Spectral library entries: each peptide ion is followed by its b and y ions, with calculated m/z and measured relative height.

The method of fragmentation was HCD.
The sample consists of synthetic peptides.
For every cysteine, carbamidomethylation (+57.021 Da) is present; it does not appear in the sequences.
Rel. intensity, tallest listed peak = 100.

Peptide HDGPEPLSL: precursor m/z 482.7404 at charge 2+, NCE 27
110.0706	5	Imm-H
132.1019	29	y1+
219.1339	69	y2+
253.0931	10	b2+
268.6086	5	b5++
310.1146	3	b3+
317.1350	22	b6++
373.6770	2	b7++
407.1674	2	b4+
417.1931	6	b8++
429.2708	12	y4+
536.2100	100	b5+
633.2627	7	b6+
746.3468	64	b7+
833.3788	17	b8+

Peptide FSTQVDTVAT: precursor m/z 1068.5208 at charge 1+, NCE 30
235.1077	37	b2+
336.1554	8	b3+
464.2140	100	b4+
563.2824	79	b5+
678.3093	39	b6+
779.3570	41	b7+
878.4254	13	b8+

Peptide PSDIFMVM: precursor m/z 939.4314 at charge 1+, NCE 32
150.0583	2	y1+
185.0921	5	b2+
249.1267	4	y2+
300.1190	100	b3+
413.2031	48	b4+
560.2715	39	b5+
691.3120	24	b6+
790.3804	5	b7+

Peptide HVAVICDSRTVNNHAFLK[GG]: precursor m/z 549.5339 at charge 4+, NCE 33
237.1346	100	b2+
261.1557	22	y1+
308.1717	21	b3+
374.2398	7	y2+
407.2401	31	b4+
520.3242	9	b5+
535.2634	94	b14+++
558.9425	80	b15+++
559.2705	80	y13+++
570.2849	5	b10++
579.3067	6	y9++
592.3453	8	y4+
607.9653	61	b16+++
619.8192	3	b11++
645.6600	24	b17+++
676.8406	13	b12++
733.8621	69	b13++
795.3818	34	b7+
802.3915	13	b14++
837.9101	26	b15++
838.4021	29	y13++

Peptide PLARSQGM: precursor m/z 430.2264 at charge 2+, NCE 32
150.0583	13	y1+
207.0798	6	y2+
211.1441	9	b2+
327.1901	2	b6++
438.2823	2	b4+
525.3143	3	b5+
578.2715	5	y5+
649.3086	88	y6+
653.3729	7	b6+
710.3944	7	b7+
762.3927	100	y7+

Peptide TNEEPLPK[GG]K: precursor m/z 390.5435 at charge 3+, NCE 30
147.1128	6	y1+
216.0979	19	b2+
243.6554	9	y3++
345.1405	13	b3+
348.7238	1	y5++
389.2507	18	y2+
474.1831	20	b4+
486.3035	100	y3+
571.2358	8	b5+
599.3875	2	y4+
696.4403	6	y5+

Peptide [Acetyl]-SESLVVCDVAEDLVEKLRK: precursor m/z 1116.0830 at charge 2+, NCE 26
303.2139	18	y2+
346.1245	23	b3+
416.2980	17	y3+
459.2086	65	b4+
544.3929	31	y4+
558.2770	100	b5+
657.3454	60	b6+
673.4355	23	y5+
772.5040	11	y6+
787.9140	18	y13++
837.4482	26	y14++
885.5880	35	y7+
886.9824	16	y15++
932.4030	15	b8+
943.5244	9	y16++
987.0404	22	y17++
1000.6149	21	y8+
1031.4714	22	b9+
1043.0303	40	b18++
1051.5618	10	y18++
1102.5085	9	b10+
1129.6576	19	y9+
1200.6947	35	y10+
1299.7631	32	y11+
1414.7900	20	y12+
1574.8207	35	y13+
1673.8890	35	y14+

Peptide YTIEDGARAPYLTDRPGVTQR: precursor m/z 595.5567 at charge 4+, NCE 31
175.1190	5	y1+
265.1183	13	b2+
407.2381	12	y7++
515.2755	2	y9++
571.8174	2	y10++
586.6517	39	y16+++
624.9940	26	y17+++
653.3491	2	y11++
657.3679	7	y6+
668.0082	54	y18+++
701.8755	7	y12++
705.7029	100	y19+++
737.3940	5	y13++
739.3854	56	y20+++